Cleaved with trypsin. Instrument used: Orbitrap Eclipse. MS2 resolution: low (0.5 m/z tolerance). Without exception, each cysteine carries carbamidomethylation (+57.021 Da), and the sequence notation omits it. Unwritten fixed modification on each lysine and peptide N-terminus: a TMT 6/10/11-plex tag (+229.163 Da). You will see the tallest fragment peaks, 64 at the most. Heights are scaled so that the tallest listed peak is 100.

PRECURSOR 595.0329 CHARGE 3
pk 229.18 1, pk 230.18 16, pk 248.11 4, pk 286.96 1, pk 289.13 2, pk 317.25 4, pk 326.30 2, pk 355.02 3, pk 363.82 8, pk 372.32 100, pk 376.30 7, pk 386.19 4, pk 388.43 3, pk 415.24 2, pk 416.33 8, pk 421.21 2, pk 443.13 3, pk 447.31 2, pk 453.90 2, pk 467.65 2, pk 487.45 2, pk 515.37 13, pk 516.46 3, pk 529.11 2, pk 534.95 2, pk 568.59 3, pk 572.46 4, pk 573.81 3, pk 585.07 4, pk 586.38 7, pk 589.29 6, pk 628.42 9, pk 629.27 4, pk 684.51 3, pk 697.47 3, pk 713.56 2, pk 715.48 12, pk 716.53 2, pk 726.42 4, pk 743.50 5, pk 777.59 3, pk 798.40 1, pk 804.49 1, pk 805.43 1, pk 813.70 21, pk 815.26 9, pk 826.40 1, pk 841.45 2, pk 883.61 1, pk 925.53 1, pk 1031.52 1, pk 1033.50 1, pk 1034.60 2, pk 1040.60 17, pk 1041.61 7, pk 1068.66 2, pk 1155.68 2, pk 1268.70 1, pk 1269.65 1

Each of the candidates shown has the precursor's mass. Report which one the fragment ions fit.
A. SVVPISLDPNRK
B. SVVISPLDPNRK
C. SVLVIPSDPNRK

Candidate B: SVVISPLDPNRK.

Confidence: high
Fragment assignments:
372.32 y_4++
1040.60 b_8
515.37 b_3
715.48 b_5
628.42 b_4
416.33 b_2
376.30 y_1
1041.61 b_8 isotope
589.29 precursor-H2O+++
743.50 y_4
726.42 y_4-NH3
629.27 b_4 isotope
317.25 b_1
684.51 y_10++
516.46 b_3 isotope
388.43 a_2
697.47 b_5-H2O
716.53 b_5 isotope
534.95 y_7++
1068.66 y_7
1155.68 y_8